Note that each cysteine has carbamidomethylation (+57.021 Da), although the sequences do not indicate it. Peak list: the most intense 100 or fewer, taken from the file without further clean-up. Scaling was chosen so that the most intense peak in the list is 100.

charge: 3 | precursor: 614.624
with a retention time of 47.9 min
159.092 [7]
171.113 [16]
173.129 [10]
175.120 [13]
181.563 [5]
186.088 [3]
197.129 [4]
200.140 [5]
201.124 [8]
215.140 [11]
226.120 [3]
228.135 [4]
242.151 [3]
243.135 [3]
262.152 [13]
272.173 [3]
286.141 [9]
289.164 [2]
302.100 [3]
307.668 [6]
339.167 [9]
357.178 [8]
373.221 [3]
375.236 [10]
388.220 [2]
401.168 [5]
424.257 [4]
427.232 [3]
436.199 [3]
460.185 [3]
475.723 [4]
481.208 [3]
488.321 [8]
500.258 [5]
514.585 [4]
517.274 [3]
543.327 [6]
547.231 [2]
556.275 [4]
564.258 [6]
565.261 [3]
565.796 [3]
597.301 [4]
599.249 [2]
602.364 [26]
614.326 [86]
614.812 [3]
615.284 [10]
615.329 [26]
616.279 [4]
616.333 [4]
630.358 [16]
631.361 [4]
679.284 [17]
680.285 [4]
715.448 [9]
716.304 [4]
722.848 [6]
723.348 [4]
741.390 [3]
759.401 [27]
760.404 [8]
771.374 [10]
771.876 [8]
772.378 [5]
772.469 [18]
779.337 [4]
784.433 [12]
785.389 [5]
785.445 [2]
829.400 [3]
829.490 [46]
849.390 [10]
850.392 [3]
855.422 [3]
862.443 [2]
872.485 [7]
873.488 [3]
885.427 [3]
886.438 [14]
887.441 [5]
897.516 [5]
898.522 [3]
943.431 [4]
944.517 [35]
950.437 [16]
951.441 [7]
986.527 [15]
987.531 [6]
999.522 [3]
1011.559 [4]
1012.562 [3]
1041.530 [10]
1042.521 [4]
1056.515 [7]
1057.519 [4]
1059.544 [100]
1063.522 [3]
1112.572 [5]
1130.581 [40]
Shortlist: {"WTGDVGYITK[Acetyl]DQM[Oxidation]NR": "90%"}
PTMs: acetylation on K10 and oxidation on M13
Calculated monoisotopic mass: 1840.8414 Da
Backbone bonds with an ion: 10 of 14
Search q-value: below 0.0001
Protein: Plasma membrane-associated coenzyme Q6 reductase PGA3 (PGA3, Q12746)
Organism: Saccharomyces cerevisiae
Neutral mass: 1840.850 Da
Residues whose order the peaks leave open: W1-D4, V5-G6
Peak annotations:
| m/z | ion |
|---|---|
| 159.092 | immonium W |
| 175.120 | y1 |
| 289.164 | y2 |
| 436.199 | y3 |
| 460.185 | b4 |
| 475.723 | y7(2+) |
| 500.258 | y4-64 |
| 547.231 | y4-17 |
| 564.258 | y4 |
| 565.261 | y4 13C |
| 615.284 | y5-64 |
| 616.279 | b6 |
| 679.284 | y5 |
| 680.285 | y5 13C |
| 779.337 | b7 |
| 785.389 | y6-64 |
| 849.390 | y6 |
| 850.392 | y6 13C |
| 886.438 | y7-64 |
| 887.441 | y7-64 13C |
| 950.437 | y7 |
| 951.441 | y7 13C |
| 999.522 | y8-64 |
| 1063.522 | y8 |
Probable second peptide in the scan: VADDGGLNLISR [z=2] - b2 171.113, y2 262.152, b3 286.141, y3 375.236, b4 401.168, y4 488.321, y5 602.364, y6 715.448, y7 772.469, y8 829.490, b9 855.422, y9 944.517, y10 1059.544, y11 1130.581

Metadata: Sampled organism(s): Saccharomyces cerevisiae. Experimental condition: material: cells; medium: medium lacking leucine and uracil. The protein sample was treated with trypsin for digestion. Spectra were acquired by HCD fragmentation; the instrument was Orbitrap Eclipse.